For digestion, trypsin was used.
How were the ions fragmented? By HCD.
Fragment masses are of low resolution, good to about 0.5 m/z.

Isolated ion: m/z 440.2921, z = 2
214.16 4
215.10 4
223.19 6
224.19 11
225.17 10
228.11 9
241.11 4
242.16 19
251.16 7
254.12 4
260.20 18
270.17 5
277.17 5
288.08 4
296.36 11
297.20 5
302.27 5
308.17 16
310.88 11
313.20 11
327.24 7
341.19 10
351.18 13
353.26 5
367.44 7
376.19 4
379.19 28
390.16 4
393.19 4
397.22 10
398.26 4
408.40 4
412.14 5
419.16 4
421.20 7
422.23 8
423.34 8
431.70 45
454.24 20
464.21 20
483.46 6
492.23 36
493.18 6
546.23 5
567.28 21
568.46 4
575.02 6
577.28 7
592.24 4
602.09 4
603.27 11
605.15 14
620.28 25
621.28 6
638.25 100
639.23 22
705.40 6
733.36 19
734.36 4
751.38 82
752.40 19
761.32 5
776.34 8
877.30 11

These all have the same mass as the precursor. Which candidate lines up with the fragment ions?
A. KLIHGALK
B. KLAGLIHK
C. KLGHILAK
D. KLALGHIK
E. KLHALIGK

Option D. In terms of matched b and y ions, the counts are 10 for A, 10 for B, 6 for C, 15 for D and 9 for E.

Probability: 99%
Interpreted peaks:
638.25  y6
751.38  y7
431.70  parent-H2O(2+)
379.19  y3-H2O
620.28  b6
639.23  y6 13C
567.28  y5
454.24  y4
733.36  b7
242.16  b2
752.40  y7 13C
260.20  y2
313.20  b3
224.19  b2-H2O
603.27  b6-NH3
397.22  y3
228.11  y4(2+)
705.40  a7
568.46  y5 13C
376.19  y7(2+)
214.16  a2